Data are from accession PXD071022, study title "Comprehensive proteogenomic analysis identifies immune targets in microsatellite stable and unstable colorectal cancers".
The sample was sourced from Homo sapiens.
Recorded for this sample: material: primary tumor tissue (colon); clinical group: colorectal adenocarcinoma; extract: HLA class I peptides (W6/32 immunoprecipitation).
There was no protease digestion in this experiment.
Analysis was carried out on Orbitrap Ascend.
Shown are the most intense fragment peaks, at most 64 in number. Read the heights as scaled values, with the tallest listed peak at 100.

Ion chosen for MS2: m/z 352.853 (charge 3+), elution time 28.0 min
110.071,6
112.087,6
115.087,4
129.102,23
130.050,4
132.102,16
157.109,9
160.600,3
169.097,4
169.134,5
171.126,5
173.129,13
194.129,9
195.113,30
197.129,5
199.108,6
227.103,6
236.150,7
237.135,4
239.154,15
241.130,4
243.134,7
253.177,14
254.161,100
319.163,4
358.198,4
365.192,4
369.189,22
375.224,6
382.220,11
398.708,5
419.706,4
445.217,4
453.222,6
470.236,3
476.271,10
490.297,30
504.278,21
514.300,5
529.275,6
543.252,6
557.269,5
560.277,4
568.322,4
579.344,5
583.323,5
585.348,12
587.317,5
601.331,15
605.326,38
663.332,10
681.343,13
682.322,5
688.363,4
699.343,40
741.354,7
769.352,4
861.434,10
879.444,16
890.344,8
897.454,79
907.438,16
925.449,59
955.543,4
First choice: RPDSSRPEL - 99%
Mods: none; Elemental formula: C43H73N15O16; Calculated mass: 1055.5360 Da; Matched intensity: 48%; Bond coverage: 7 of 8; Protein: Glycosyltransferase 8 domain-containing protein 2 (GLT8D2, Q9H1C3); Residues: 123-131; Organism: Homo sapiens; Order not shown by the fragments: R1-P2
Assigned peaks: 112.087 is imm R-17, 132.102 is y1, 199.108 is internal-PE-28, 227.103 is internal-PE, 236.150 is b2-18, 237.135 is b2-17, 243.134 is y2-18, 254.161 is b2, 358.198 is y3, 369.189 is b3, 398.708 is b7^2, 470.236 is internal-SRPE, 514.300 is y4, 543.252 is b5, 583.323 is y5-18, 601.331 is y5, 681.343 is b6-18, 682.322 is b6-17, 688.363 is y6, 897.454 is a8, 907.438 is b8-18, 925.449 is b8